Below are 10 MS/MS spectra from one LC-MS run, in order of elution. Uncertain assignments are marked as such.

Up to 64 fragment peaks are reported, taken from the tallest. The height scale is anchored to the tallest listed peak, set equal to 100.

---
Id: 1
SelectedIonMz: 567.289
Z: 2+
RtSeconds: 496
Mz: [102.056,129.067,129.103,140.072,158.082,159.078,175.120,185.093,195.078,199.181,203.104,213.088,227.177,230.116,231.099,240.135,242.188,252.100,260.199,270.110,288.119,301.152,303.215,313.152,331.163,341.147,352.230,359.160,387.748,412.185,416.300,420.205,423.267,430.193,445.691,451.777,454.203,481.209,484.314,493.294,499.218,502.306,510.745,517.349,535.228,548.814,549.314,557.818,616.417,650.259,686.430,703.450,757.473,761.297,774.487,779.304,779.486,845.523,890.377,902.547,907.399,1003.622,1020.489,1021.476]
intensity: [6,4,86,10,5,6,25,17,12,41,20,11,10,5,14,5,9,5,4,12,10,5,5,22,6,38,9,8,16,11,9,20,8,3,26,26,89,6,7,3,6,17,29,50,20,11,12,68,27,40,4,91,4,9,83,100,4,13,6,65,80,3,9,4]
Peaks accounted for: 175.120 [y1], 420.205 [y3], 535.228 [y4], 650.259 [y5], 779.304 [y6], 907.399 [y7], 454.203 [y7^2+], 1020.489 [y8], 510.745 [y8^2+], 227.177 [b2], 484.314 [b4], 761.297 [y6-H2O], 890.377 [y7-NH3], 445.691 [y7-NH3^2+], 199.181 [a2], 102.056 [Imm-E]
Match: LLKEDDMNR [0.99]
Mods: none; Order not fixed by the main ion series: M7-N8
Likely co-fragmented peptide: ETGAASVTLKR, 2+, precursor 566.82. Ions: 231.099 [b2], 288.119 [b3], 303.215 [y2], 359.160 [b4], 416.300 [y3], 430.193 [b5], 517.349 [y4], 616.417 [y5], 703.450 [y6], 774.487 [y7], 845.523 [y8], 902.547 [y9]

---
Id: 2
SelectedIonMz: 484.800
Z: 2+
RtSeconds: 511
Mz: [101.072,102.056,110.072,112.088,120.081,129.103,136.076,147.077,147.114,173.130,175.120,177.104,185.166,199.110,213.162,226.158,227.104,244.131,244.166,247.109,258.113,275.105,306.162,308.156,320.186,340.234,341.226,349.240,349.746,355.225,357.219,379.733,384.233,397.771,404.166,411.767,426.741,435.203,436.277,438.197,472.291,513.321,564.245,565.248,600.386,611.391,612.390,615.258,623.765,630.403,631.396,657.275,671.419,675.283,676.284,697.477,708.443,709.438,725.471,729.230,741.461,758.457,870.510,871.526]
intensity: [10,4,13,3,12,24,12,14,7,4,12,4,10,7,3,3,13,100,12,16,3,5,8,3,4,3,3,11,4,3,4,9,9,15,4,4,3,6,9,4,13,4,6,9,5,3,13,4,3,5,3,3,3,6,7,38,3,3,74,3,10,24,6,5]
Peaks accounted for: 147.077 [y1], 244.131 [y2], 357.219 [y3], 513.321 [b4], 612.390 [b5], 725.471 [b6], 411.767 [b7^2+], 227.104 [y2-NH3], 708.443 [b6-NH3], 697.477 [a6], 101.072 [Imm-Q], 102.056 [Imm-E], 112.088 [Imm-R-NH3]
Match: RVKEVLPQ [0.95]
Mods: none; Order not fixed by the main ion series: R1-E4

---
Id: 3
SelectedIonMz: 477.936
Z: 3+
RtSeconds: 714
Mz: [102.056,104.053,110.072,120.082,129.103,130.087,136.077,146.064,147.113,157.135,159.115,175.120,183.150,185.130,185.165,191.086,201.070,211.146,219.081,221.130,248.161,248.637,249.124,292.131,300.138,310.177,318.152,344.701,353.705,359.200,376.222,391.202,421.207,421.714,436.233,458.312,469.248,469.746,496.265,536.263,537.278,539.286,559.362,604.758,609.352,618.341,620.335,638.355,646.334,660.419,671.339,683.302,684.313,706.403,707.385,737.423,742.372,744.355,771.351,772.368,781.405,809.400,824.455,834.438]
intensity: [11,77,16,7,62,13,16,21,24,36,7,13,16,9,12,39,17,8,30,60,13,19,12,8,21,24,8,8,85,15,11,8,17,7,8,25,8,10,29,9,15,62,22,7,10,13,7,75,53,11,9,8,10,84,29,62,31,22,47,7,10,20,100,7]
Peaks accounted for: 175.120 [y1], 458.312 [y4], 559.362 [y5], 660.419 [y6], 671.339 [b7], 537.278 [y10-NH3^2+], 211.146 [b2-NH3], 620.335 [b13-H2O^2+], 102.056 [Imm-E]
Match: VKGGAEETTTGILR [0.90]
Mods: none; Order not fixed by the main ion series: V1-E7, G11-L13
Likely co-fragmented peptide: MSVVYQTK, 2+, precursor 478.25. Ions: 147.113 [y1], 219.081 [b2], 248.161 [y2], 318.152 [b3], 376.222 [y3], 539.286 [y4], 638.355 [y5], 737.423 [y6], 824.455 [y7]

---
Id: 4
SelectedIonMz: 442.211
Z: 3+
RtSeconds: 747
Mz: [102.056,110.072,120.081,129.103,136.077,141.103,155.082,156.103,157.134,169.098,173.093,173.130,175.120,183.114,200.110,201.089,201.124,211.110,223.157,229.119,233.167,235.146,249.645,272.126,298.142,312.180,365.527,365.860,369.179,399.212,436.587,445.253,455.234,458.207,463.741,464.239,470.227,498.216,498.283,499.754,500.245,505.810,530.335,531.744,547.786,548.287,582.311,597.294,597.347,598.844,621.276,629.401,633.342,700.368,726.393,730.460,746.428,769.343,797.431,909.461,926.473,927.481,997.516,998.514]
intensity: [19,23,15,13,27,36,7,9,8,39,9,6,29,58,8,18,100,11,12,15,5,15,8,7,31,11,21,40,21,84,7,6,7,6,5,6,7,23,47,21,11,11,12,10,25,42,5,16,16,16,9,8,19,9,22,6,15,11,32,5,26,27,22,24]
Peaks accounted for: 175.120 [y1], 445.253 [y4], 582.311 [y5], 458.207 [y8^2+], 531.744 [y9^2+], 235.146 [a2], 110.072 [Imm-H], 120.081 [Imm-F], 136.077 [Imm-Y]
Match: VYFADM(+15.99)HVNGR [0.90]
Mods: oxidation on M6; Order not fixed by the main ion series: V1-Y2, A4-M6, V8-G10
Likely co-fragmented peptide: EVPAEAEVVSHR, 3+, precursor 441.57. Ions: 229.119 [b2], 312.180 [y2], 399.212 [y3], 498.283 [y4], 597.347 [y5], 726.393 [y6], 797.431 [y7], 926.473 [y8]

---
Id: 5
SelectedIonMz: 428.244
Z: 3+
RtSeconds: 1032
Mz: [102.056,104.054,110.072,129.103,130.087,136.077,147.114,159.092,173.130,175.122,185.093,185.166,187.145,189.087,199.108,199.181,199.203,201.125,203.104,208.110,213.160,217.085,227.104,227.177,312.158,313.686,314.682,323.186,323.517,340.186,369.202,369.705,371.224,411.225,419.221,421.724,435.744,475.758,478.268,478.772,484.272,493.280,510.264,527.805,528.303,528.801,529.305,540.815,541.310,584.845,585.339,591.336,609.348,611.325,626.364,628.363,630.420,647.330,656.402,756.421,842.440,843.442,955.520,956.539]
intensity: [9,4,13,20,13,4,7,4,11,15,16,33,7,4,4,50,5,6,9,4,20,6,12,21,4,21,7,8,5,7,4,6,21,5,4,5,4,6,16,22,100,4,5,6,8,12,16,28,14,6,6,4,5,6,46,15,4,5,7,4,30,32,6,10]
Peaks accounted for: 175.122 [y1], 628.363 [y5], 314.682 [y5^2+], 371.224 [y6^2+], 435.744 [y7^2+], 484.272 [y8^2+], 323.186 [y8^3+], 540.815 [y9^2+], 591.336 [y10^2+], 203.104 [b2], 611.325 [y5-NH3], 475.758 [y8-NH3^2+], 185.093 [b2-H2O], 340.186 [int(LPE)], 411.225 [int(ELPA)], 102.056 [Imm-E]
Match: TTLPELPAERR [0.99]
Mods: none; Order not fixed by the main ion series: P7-R10

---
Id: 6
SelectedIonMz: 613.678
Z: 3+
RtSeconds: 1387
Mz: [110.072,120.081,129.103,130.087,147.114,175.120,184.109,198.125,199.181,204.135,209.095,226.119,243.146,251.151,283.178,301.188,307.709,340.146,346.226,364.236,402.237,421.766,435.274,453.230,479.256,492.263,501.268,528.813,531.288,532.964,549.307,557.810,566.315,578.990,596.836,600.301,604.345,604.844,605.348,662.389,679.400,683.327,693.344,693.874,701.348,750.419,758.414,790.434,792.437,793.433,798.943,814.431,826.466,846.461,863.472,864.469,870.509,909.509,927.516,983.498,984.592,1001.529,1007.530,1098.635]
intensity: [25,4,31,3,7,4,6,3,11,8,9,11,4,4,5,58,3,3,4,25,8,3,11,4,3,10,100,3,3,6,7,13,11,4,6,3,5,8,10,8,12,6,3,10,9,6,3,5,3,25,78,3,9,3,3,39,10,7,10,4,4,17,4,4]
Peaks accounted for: 175.120 [y1], 307.709 [y5^2+], 421.766 [y7^2+], 528.813 [y9^2+], 693.874 [y12^2+], 750.419 [y13^2+], 798.943 [y14^2+], 532.964 [y14^3+], 243.146 [b2], 790.434 [y14-NH3^2+], 226.119 [b2-NH3], 435.274 [b4-H2O], 864.469 [b8-H2O]
Match: NKPLSQDVDLDVLARR [0.90]
Mods: none; Order not fixed by the main ion series: N1-K2, S5-D7, V8-D9, L10-D11, V12-R15
Likely co-fragmented peptide: LLHAMIFTPGK, 2+, precursor 614.35. Ions: 147.114 [y1], 204.135 [y2], 301.188 [y3], 364.236 [b3], 402.237 [y4], 549.307 [y5], 566.315 [b5], 662.389 [y6], 679.400 [b6], 793.433 [y7], 826.466 [b7], 927.516 [b8], 1001.529 [y9]

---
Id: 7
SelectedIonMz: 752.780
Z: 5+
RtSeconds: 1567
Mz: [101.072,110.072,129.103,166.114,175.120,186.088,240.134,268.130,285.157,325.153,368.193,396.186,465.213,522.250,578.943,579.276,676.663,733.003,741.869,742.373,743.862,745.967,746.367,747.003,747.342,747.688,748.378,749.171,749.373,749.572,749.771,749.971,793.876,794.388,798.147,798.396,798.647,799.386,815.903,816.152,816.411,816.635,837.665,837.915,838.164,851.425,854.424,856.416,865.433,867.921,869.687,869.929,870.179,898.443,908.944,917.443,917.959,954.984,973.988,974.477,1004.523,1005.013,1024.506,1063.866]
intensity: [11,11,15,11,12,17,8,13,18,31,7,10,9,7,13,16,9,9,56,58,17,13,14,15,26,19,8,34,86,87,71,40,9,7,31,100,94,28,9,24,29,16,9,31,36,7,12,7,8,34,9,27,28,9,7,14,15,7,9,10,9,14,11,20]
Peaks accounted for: 175.120 [y1], 166.114 [y2^2+], 741.869 [y12^2+], 799.386 [y13^2+], 867.921 [y14^2+], 578.943 [y14^3+], 917.443 [y15^2+], 973.988 [y16^2+], 1024.506 [y17^2+], 1063.866 [y28^3+], 186.088 [b2], 285.157 [b3], 908.944 [y15-NH3^2+], 268.130 [b3-NH3], 325.153 [b4-NH3], 396.186 [b5-NH3], 898.443 [b19-H2O^2+], 954.984 [b20-H2O^2+], 1004.523 [b21-H2O^2+], 1005.013 [b21-NH3^2+], 101.072 [a1], 749.171 [prec-H2O^5+], 749.373 [prec-NH3^5+], 110.072 [Imm-H], 579.276 [y14^3+ iso1], 742.373 [y12^2+ iso1], 749.572 [prec-NH3^5+ iso1], 749.771 [prec-NH3^5+ iso2], 749.971 [prec-NH3^5+ iso3]
Match: QGVGASAPGEFGRDGVQVTLVHDPENPHFMALDRR [0.90]
Mods: none; Order not fixed by the main ion series: Q1-G2, G4-A7, P8-V18, P24-D33

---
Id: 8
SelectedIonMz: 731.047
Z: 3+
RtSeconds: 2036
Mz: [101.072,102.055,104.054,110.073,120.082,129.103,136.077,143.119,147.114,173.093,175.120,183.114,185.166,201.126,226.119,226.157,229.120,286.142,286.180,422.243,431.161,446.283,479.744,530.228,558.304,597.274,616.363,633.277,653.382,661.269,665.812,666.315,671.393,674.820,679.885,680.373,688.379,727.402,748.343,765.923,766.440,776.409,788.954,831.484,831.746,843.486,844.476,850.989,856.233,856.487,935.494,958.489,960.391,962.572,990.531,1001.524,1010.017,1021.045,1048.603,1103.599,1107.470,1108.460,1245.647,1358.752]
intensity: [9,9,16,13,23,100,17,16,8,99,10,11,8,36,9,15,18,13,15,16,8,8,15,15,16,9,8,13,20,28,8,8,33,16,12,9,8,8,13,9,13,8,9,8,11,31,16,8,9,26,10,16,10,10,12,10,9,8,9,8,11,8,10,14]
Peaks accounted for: 173.093 [y2], 286.180 [y3], 843.486 [y8], 422.243 [y8^2+], 616.363 [y11^2+], 765.923 [y14^2+], 661.269 [b6], 960.391 [b9], 1107.470 [b10], 674.820 [b12^2+], 1010.017 [b18^2+], 597.274 [b6-CH4SO], 665.812 [b12-H2O^2+], 666.315 [b12-NH3^2+], 633.277 [a6], 446.283 [int(GFKL)], 558.304 [int(PQGFK)], 671.393 [int(PQGFKL)], 101.072 [Imm-Q], 104.054 [Imm-M], 120.082 [Imm-F]
Match: M(+15.99)PAMDVPSDFKLPQGFKLPG [0.55]; or MPAM(+15.99)DVPSDFKLPQGFKLPG [0.35]

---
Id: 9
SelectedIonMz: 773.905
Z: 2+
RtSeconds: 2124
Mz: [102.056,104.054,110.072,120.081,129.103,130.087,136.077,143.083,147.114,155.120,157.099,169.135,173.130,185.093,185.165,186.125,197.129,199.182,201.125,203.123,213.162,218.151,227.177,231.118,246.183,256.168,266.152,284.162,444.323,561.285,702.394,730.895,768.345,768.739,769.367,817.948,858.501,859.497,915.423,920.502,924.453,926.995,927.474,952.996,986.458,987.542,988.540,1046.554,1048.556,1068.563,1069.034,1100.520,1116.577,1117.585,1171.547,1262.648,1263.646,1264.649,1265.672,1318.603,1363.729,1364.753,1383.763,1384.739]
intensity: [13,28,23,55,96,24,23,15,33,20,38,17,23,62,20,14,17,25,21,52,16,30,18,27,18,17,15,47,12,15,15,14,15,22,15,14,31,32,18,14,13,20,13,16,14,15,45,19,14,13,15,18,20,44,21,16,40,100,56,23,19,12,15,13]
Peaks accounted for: 147.114 [y1], 218.151 [y2], 444.323 [y4], 702.394 [y6], 858.501 [y8], 987.542 [y9], 1116.577 [y10], 1263.646 [y11], 185.093 [b2], 284.162 [b3], 129.103 [y1-H2O], 130.087 [y1-NH3], 201.125 [y2-NH3], 266.152 [b3-H2O], 157.099 [a2], 256.168 [a3], 102.056 [Imm-E], 120.081 [Imm-F]
Match: SPVFEEGVEELIAK [0.99]
Mods: none; Order not fixed by the main ion series: S1-P2, G7-V8

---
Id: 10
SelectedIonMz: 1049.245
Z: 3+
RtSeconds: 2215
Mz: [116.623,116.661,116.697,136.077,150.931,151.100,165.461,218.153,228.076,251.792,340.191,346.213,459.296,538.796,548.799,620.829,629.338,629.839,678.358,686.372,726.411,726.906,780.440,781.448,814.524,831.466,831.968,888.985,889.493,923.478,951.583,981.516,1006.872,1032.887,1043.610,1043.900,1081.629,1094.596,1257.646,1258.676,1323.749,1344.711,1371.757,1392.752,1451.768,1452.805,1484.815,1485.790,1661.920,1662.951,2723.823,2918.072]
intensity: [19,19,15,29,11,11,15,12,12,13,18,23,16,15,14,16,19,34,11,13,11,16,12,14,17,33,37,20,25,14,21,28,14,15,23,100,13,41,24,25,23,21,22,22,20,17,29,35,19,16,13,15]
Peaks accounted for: 218.153 [y2], 346.213 [y3], 459.296 [y4], 814.524 [y7], 951.583 [y8], 1451.768 [y12], 1661.920 [y14], 831.466 [y14^2+], 780.440 [b7], 981.516 [b9], 1094.596 [b10], 1257.646 [b11], 629.338 [b11^2+], 538.796 [b10-H2O^2+], 620.829 [b11-NH3^2+], 340.191 [int(PLE)], 136.077 [Imm-Y], 831.968 [y14^2+ iso1]
Match: GREPNIINSLYLNPLELEEHNLKLQAK [0.90]
Mods: none; Order not fixed by the main ion series: G1-I7, N8-S9, L12-N13, P14-L15, E16-E19, N21-K23, A26-K27

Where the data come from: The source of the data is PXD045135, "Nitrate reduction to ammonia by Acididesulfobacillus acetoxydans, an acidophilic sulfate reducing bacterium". Biological source: Acididesulfobacillus acetoxydans. Digestion: trypsin. Peptides were fragmented with HCD and the spectra were recorded on Orbitrap Exploris 480.